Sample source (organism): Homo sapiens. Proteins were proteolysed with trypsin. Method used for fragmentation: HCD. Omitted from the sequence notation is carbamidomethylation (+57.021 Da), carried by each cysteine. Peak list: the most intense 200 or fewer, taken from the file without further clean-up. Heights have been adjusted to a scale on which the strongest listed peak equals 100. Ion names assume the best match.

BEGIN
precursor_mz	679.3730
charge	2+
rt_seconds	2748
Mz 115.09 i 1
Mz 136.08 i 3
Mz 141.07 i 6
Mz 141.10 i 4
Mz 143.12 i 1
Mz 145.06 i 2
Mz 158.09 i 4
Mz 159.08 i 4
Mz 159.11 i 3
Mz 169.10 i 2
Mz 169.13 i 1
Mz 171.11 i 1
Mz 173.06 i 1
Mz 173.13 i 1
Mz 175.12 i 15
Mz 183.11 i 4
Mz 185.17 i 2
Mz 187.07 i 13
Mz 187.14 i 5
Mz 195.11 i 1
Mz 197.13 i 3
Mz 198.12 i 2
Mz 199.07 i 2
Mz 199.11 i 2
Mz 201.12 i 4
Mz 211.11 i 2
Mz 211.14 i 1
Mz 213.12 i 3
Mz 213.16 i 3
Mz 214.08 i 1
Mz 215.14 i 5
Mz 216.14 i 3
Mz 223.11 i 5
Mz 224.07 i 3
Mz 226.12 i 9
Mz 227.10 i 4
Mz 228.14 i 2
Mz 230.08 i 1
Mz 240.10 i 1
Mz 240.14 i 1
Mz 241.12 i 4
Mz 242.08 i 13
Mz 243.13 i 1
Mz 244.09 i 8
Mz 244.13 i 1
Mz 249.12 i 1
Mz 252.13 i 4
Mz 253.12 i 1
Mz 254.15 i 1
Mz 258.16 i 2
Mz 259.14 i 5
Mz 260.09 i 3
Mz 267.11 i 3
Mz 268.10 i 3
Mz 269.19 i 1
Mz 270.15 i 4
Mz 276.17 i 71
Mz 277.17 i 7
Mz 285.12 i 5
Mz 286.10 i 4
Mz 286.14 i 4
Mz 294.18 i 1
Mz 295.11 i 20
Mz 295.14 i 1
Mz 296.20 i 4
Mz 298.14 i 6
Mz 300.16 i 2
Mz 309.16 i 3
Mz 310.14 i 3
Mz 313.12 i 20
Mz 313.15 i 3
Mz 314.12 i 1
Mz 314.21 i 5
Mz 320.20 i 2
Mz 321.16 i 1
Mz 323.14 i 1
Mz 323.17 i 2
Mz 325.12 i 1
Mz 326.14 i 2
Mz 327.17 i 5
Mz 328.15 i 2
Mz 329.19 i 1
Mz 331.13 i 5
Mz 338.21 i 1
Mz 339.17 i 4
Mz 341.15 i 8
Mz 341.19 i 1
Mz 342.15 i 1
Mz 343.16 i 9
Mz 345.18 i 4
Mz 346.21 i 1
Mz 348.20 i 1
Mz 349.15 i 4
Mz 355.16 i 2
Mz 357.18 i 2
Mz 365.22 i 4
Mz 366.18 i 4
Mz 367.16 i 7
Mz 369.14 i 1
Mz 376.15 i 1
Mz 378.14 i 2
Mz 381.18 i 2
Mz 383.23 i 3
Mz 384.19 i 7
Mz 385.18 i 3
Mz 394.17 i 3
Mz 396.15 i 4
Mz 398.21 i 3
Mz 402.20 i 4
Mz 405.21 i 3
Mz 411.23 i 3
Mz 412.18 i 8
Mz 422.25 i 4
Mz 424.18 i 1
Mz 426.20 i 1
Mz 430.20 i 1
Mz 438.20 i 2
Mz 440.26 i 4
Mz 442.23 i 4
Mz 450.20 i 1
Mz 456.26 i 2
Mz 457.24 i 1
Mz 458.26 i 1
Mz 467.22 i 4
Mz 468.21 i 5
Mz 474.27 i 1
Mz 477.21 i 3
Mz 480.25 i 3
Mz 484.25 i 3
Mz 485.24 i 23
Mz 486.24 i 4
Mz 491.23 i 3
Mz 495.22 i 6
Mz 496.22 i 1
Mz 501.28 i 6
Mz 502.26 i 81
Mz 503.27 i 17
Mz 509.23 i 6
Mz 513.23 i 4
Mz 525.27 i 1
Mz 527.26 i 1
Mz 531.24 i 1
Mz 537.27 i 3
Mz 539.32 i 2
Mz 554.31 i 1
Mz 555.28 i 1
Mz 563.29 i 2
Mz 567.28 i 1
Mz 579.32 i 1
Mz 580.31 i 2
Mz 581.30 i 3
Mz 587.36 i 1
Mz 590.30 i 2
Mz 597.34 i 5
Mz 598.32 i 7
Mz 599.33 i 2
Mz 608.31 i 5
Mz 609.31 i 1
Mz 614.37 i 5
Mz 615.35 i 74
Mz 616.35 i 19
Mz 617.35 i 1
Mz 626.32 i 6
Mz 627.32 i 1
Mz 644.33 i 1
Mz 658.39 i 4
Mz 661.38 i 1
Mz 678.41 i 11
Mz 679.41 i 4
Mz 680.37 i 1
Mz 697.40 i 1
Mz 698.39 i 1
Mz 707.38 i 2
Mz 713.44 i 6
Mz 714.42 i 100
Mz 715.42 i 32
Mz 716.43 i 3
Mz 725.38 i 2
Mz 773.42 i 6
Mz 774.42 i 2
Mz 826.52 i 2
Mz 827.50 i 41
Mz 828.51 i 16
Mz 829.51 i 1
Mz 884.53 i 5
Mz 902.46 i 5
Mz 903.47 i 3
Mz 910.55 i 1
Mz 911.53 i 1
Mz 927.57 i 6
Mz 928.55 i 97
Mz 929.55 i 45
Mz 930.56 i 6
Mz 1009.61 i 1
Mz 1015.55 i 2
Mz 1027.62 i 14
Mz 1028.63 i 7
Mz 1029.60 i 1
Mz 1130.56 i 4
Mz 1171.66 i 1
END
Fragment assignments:
145.06: internal GS
158.09: y1-NH3
159.08: a2
173.06: internal DG
173.13: internal VT-CO
175.12: y1
183.11: internal VT-H2O
185.17: internal LV-CO
187.07: b2
187.14: internal TL-CO
197.13: internal TL-H2O
199.11: internal PQ[+0.9840]-CO
201.12: internal VT
211.14: internal LP
213.16: internal LV
215.14: internal TL
226.12: internal GSV-H2O
227.10: internal PQ[+0.9840]
242.08: internal DGS-H2O
244.09: b3
244.13: internal GSV
258.16: y2-H2O
259.14: y2-NH3
260.09: internal DGS
276.17: y2
277.17: y2 isotope
296.20: internal VTL-H2O
310.14: internal PQ[+0.9840]T-H2O
313.12: b4-H2O
314.12: b4-H2O isotope
314.21: internal VTL
328.15: internal PQ[+0.9840]T
331.13: b4
345.18: internal GSVT
402.20: a5
405.21: y3
412.18: b5-H2O
430.20: b5
484.25: y4-H2O
485.24: y4-NH3
486.24: y4-NH3 isotope
502.26: y4
503.27: y4 isotope
513.23: b6-H2O
531.24: b6
597.34: y5-H2O
598.32: y5-NH3
599.33: y5-NH3 isotope
615.35: y5
616.35: y5 isotope
617.35: y5 2nd isotope
626.32: b7-H2O
627.32: b7-H2O isotope
644.33: b7
697.40: y6-NH3
714.42: y6
715.42: y6 isotope
716.43: y6 2nd isotope
725.38: b8-H2O
827.50: y7
828.51: y7 isotope
829.51: y7 2nd isotope
910.55: y8-H2O
911.53: y8-NH3
928.55: y8
929.55: y8 isotope
930.56: y8 2nd isotope
1009.61: y9-H2O
1027.62: y9
1028.63: y9 isotope
Candidate: ADGSVTLVLPQ[+0.9840]TR, probability 0.99
Modifications: deamidation on Q11; Chemical formula: C58H100N16O21; From protein: Metallo-beta-lactamase domain-containing protein 1 (MBLAC1, A4D2B0); Residues: 40-52; Protein's organism: Homo sapiens; Observed mass: 1356.731 Da